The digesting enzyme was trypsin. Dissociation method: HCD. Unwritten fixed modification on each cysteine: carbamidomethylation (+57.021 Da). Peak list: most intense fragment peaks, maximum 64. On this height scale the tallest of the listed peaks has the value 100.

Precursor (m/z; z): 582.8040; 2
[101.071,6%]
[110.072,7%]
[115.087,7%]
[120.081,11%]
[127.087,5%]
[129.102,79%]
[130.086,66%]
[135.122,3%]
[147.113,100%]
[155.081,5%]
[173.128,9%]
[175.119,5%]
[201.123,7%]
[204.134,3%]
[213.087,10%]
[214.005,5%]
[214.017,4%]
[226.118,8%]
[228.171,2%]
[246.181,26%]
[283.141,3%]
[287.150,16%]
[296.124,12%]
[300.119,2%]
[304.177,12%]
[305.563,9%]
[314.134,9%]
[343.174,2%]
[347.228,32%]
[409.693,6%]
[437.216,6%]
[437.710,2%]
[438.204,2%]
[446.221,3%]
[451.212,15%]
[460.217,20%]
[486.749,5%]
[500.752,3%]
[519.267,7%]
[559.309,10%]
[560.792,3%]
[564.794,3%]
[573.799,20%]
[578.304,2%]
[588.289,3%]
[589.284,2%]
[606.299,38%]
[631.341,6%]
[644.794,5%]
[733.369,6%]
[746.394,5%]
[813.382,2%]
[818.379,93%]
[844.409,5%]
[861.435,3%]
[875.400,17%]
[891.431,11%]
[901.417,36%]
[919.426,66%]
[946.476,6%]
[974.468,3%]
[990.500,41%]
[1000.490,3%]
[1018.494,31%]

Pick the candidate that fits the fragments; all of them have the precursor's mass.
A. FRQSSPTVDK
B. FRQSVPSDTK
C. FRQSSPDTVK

Answer: C
Matched ions (b and y): 8 for A, 6 for B and 14 for C.

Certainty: very high, 99%
Fragment ions:
y1 147.113
b7 818.379
y1-H2O 129.102
b8 919.426
y1-NH3 130.086
a9 990.500
b5 606.299
b8-H2O 901.417
y3 347.228
b9 1018.494
y2 246.181
precursor-H2O++ 573.799
b8++ 460.217
b2-NH3 287.150
b8-H2O++ 451.212
int PDT-H2O 296.124
b2 304.177
Imm-F 120.081
a8 891.431
int PD 213.087
y5 559.309
int TV-CO 173.128
int PDT 314.134
int TV 201.123
b4 519.267
y7 733.369
b7++ 409.693
Imm-Q 101.071
y8-NH3 844.409
y8 861.435
b5-H2O 588.289
b9-H2O 1000.490
int SPD 300.119
b6-H2O++ 343.174
a5 578.304
y2-H2O 228.171